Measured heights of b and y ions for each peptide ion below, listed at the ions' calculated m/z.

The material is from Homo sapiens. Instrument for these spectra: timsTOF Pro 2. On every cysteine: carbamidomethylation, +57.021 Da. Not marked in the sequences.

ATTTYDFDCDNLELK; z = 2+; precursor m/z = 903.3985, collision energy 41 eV
260.197 28 y2
375.187 55 b4
389.239 52 y3
502.324 40 y4
538.251 69 b5
616.366 79 y5
653.278 100 b6
731.393 48 y6
891.424 53 y7
915.373 52 b8
1006.451 32 y8
1153.519 51 y9
1268.546 38 y10

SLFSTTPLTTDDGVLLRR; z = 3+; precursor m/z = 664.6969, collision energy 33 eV
348.192 13 b3
522.793 68 y9 2+
678.386 61 y12 2+
713.478 29 y6
728.910 24 y13 2+
779.433 74 y14 2+
822.949 100 y15 2+
828.505 24 y7
847.456 29 b8
896.484 46 y16 2+
943.532 29 y8
1145.627 44 y10

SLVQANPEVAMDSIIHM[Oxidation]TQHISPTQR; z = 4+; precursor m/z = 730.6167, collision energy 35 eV
300.192 81 b3
419.730 45 y7 2+
428.250 61 b4
499.287 64 b5
501.278 60 y4
588.310 96 y5
613.330 85 b6
676.330 100 y11 2+
701.394 37 y6
732.872 73 y12 2+
832.930 69 y14 2+
838.453 53 y7
839.426 93 b8
853.433 88 b16 2+
890.444 65 y15 2+
955.964 53 y16 2+
966.512 33 y8
991.483 86 y17 2+
1009.531 50 b10
1041.017 71 y18 2+
1041.503 43 b19 2+
1067.559 26 y9
1140.572 52 b11
1154.065 82 y20 2+
1211.086 45 y21 2+
1214.595 57 y10
1246.605 29 y22 2+
1310.634 38 y23 2+
1464.738 58 y12

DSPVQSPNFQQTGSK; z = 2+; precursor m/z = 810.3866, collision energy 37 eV
300.119 63 b3
392.214 64 y4
399.187 78 b4
520.273 88 y5
527.246 75 b5
614.278 91 b6
648.331 62 y6
795.400 27 y7
909.442 93 y8
1006.495 100 y9
1093.527 35 y10
1221.586 43 y11
1228.559 64 b11
1320.654 30 y12

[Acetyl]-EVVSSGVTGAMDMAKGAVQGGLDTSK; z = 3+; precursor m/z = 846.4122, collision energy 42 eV
457.229 100 b4
544.261 54 b5
601.283 49 b6
677.346 43 y7
700.351 41 b7
753.352 22 b15 2+
929.457 35 b10
968.977 68 y20 2+
997.488 47 y21 2+
1041.004 38 y22 2+
1175.525 47 b12

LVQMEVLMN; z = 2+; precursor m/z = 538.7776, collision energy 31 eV
341.218 92 b3
472.259 78 b4
601.301 100 b5
700.370 67 b6
813.454 45 b7

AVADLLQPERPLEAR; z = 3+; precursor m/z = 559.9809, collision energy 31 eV
246.156 57 y2
293.171 54 y5 2+
548.299 60 y9 2+
585.336 39 y5
604.841 86 y10 2+
661.383 63 y11 2+
718.896 65 y12 2+
752.412 42 b14 2+
754.415 100 y13 2+

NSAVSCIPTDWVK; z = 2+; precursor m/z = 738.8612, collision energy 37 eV
202.082 55 b2
273.119 42 b3
372.188 39 b4
432.261 75 y3
459.220 76 b5
547.287 49 y4
619.250 32 b6
648.335 40 y5
732.334 44 b7
745.388 100 y6
858.472 26 y7
1018.503 35 y8
1045.462 23 b10
1105.535 64 y9
1204.603 44 y10